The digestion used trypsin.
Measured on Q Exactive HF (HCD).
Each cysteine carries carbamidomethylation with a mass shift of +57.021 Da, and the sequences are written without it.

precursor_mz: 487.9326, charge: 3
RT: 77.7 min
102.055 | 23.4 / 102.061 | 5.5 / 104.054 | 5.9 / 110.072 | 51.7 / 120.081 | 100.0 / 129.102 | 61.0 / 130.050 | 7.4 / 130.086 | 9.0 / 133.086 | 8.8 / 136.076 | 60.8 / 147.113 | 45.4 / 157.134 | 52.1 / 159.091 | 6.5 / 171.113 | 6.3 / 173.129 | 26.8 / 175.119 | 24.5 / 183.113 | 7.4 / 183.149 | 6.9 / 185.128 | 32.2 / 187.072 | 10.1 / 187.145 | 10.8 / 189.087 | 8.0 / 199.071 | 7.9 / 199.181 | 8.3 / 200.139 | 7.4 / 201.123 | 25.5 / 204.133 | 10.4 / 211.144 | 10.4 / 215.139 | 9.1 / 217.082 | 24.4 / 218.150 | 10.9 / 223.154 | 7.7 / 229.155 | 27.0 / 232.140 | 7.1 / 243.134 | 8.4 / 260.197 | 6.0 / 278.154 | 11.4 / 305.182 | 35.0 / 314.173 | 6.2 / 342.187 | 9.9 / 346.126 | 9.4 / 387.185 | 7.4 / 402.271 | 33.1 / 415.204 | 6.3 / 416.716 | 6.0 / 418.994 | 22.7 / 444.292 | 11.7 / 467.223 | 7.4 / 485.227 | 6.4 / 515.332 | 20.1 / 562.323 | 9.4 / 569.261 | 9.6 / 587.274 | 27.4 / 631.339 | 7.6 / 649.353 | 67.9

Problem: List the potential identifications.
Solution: ALESGEIISGTVTGK
Confidence: 99%

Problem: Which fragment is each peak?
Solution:
| m/z | ion |
|---|---|
| 102.055 | immonium E |
| 129.102 | y1-H2O |
| 130.086 | y1-NH3 |
| 147.113 | y1 |
| 157.134 | a2 |
| 185.128 | b2 |
| 204.133 | y2 |
| 305.182 | y3 |
| 314.173 | b3 |
| 387.185 | internal LESG |
| 562.323 | y6 |
| 569.261 | b6-H2O |
| 587.274 | b6 |
| 631.339 | y7-H2O |
| 649.353 | y7 |

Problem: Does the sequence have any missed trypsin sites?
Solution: Zero.

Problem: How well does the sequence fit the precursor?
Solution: Calculation gives m/z 487.9314, hence an error of +2.5 ppm.